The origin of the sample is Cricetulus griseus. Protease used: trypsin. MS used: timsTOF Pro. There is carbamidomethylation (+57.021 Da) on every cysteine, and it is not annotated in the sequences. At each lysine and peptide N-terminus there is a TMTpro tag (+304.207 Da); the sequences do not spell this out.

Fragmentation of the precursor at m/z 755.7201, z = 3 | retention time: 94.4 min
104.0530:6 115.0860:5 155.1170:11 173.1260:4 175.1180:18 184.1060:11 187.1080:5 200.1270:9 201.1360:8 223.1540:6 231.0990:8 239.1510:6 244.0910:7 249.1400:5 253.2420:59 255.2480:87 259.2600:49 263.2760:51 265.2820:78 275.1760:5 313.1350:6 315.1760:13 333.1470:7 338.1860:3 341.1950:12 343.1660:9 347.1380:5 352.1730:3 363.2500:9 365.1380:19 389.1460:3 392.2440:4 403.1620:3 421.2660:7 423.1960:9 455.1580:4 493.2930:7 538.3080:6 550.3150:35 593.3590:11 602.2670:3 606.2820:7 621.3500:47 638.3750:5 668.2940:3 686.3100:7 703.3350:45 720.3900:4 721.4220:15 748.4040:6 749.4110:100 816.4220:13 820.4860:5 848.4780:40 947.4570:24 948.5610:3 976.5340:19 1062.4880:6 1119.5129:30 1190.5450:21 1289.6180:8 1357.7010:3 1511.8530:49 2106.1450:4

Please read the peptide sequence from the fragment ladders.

Charge 3+ and m/z 755.7201 put the neutral mass of the precursor at 2264.138 Da.

y series, read from the C-terminus, starting from water plus a proton (19.018):
y1 175.1180: +156.1002 = R
y 606.2820: +431.1640 = an unassigned stretch
y 703.3350: +97.0530 = P
y 816.4220: +113.0870 = L/I
y 947.4570: +131.0350 = M
y 1062.4880: +115.0310 = D
y 1119.5129: +57.0249 = G
y 1190.5450: +71.0321 = A
y 1289.6180: +99.0730 = V
From the final y ion to the whole peptide (MH+): 975.53 = an unassigned stretch

b ladder from the N-terminus, baseline proton = 1.007:
b1 392.2440: +391.2367 = S with the terminal +304.21
b2 493.2930: +101.0490 = T
b3 550.3150: +57.0220 = G
b4 621.3500: +71.0350 = A
b5 749.4110: +128.0610 = Q
b6 848.4780: +99.0670 = V
b7 976.5340: +128.0560 = Q

These steps get as far as STGAQVQVAGDMLP(431.1640 Da)R, leaving the gaps open. Leu and Ile weigh the same, so both are written L.

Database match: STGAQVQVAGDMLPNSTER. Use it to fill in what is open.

431.1640: NSTE, 431.165 by calculation
Whole peptide: calculated 2264.139 Da, measured 2264.138.

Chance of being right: 99%
Peak labels: 749.4110 (b5), 621.3500 (b4), 703.3350 (y6), 848.4780 (b6), 550.3150 (b3), 1119.5129 (y10), 947.4570 (y8), 1190.5450 (y11), 976.5340 (b7), 175.1180 (y1), 816.4220 (y7), 593.3590 (a4), 343.1660 (y6-18^2), 231.0990 (int. TE), 1289.6180 (y12), 244.0910 (int. AGD), 606.2820 (y5), 686.3100 (y6-17), 493.2930 (b2), 104.0530 (immonium M), 1062.4880 (y9), 820.4860 (a6), 392.2440 (b1), 352.1730 (y6^2)